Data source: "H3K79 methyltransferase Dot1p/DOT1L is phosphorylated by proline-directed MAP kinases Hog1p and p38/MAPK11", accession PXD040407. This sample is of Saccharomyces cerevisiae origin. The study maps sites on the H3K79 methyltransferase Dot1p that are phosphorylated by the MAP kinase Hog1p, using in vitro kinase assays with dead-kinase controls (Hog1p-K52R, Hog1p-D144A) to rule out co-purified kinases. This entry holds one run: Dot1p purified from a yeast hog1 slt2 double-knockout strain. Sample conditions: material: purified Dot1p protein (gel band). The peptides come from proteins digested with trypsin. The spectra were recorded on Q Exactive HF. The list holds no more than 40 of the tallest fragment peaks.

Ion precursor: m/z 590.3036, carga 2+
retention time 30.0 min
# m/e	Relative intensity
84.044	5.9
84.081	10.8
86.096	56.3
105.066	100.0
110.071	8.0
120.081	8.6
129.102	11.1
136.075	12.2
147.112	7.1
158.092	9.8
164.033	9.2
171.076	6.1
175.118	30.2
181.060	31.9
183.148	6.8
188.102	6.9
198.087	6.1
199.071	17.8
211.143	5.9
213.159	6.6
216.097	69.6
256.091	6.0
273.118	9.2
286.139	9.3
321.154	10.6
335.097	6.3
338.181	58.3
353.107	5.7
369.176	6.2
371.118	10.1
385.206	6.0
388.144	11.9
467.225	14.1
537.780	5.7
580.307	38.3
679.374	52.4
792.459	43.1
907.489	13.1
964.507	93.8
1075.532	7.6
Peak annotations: 175.12 y1, 338.18 y2, 467.23 y3, 580.31 y4, 679.37 y5, 792.46 y6, 907.49 y7, 964.51 y8, 216.10 b2, 273.12 b3, 388.14 b4, 158.09 y1-NH3, 321.15 y2-NH3, 1075.53 y9-NH3, 537.78 y9-H2O++, 198.09 b2-H2O, 199.07 b2-NH3, 256.09 b3-NH3, 371.12 b4-NH3, 188.10 a2, 213.16 int. IV, 286.14 int. GDI, 385.21 int. GDIV, 84.04 immonium E-H2O, 86.10 immonium L/I, 136.08 immonium Y
Best match: SQGDIVLEYR, probability 99%
Mods: none; Monoisotopic mass: 1178.5932 Da; Error: -0.4 ppm; Matched intensity: 73%; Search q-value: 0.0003; From protein: DUB-associated factor 1 (DUF1, Q99247); Location: 1089-1098; Species: Saccharomyces cerevisiae; Measured neutral mass: 1178.593 Da; Residues whose order the peaks leave open: S1-Q2